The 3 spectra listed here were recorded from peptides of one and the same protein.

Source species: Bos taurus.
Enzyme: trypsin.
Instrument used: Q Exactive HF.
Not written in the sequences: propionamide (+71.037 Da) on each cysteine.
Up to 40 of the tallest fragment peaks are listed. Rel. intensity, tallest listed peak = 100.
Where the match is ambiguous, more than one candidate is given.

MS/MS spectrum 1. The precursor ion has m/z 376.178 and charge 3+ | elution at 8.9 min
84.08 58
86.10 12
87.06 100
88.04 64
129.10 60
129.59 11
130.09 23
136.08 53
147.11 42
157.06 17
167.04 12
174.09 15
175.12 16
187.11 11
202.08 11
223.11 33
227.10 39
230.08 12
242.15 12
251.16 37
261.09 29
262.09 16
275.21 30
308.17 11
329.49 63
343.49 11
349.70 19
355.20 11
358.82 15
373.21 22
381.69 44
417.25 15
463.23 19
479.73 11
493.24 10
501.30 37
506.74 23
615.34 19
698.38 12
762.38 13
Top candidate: NSYM[Oxidation]NPEKK (99%)
Interpreted peaks: y(1) = 147.11, y(2) = 275.21, y(4) = 501.30, y(4)++ = 251.16, y(5) = 615.34, y(5)++ = 308.17, y(6) = 762.38, y(6)++ = 381.69, y(7)++ = 463.23, y(8)++ = 506.74, b(2) = 202.08, y(1)-H2O = 129.10, y(1)-NH3 = 130.09, y(2)-NH3++ = 129.59, y(4)-H2O++ = 242.15, y(6)-CH4SO = 698.38, y(6)-CH4SO++ = 349.70, a(1) = 87.06, a(2) = 174.09, int PE = 227.10, int M[Oxidation]N = 262.09, int PEK = 355.20, imm(K-NH3) = 84.08, imm(Y) = 136.08

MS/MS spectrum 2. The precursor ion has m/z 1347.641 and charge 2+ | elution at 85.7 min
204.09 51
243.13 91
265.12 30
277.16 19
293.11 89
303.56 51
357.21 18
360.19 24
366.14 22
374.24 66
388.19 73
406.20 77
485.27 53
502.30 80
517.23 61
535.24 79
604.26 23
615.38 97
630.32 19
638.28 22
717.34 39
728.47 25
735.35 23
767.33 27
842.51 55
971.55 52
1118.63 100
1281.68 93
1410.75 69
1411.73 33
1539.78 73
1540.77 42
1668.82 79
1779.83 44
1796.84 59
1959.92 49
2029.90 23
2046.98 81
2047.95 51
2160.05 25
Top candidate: EYLELSYQEEEYFENIIQNLK (99%)
Interpreted peaks: y(3) = 374.24, y(4) = 502.30, y(5) = 615.38, y(6) = 728.47, y(7) = 842.51, y(8) = 971.55, y(9) = 1118.63, y(10) = 1281.68, y(11) = 1410.75, y(12) = 1539.78, y(13) = 1668.82, y(14) = 1796.84, y(15) = 1959.92, y(16) = 2046.98, y(17) = 2160.05, b(2) = 293.11, b(3) = 406.20, b(4) = 535.24, b(6) = 735.35, y(3)-NH3 = 357.21, y(4)-NH3 = 485.27, y(14)-NH3 = 1779.83, b(3)-H2O = 388.19, b(4)-H2O = 517.23, b(5)-H2O = 630.32, b(6)-H2O = 717.34, a(2) = 265.12, int LE = 243.13, int YL = 277.16

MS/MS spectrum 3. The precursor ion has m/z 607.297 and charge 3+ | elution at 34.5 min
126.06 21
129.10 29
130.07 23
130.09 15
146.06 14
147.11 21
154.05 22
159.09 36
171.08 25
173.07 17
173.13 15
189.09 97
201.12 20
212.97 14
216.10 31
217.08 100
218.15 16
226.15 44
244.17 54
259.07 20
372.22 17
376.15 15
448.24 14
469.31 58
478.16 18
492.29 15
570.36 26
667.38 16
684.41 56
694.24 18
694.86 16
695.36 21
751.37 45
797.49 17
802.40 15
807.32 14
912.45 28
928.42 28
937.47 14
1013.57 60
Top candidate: SESQM[Oxidation]DITDINTPKPK (99%)
Interpreted peaks: y(1) = 147.11, y(2) = 244.17, y(4) = 469.31, y(5) = 570.36, y(6) = 684.41, y(7) = 797.49, y(9) = 1013.57, y(12)++ = 694.86, y(14)++ = 802.40, b(2) = 217.08, b(6) = 694.24, b(7) = 807.32, y(1)-H2O = 129.10, y(1)-NH3 = 130.09, y(2)-H2O = 226.15, y(6)-NH3 = 667.38, y(8)-NH3++ = 448.24, a(2) = 189.09, int SQ = 216.10, int M[Oxidation]DI = 376.15, int SQM[Oxidation]D = 478.16, y(12)++ 13C = 695.36

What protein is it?
Neprilysin (MME, E1BPL8).

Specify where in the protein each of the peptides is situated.
SESQMDITDINTPKPK (4-19), EYLELSYQEEEYFENIIQNLK (496-516), NSYMNPEKK (738-746).

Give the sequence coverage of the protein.
Covered residues: 46/750 (6%).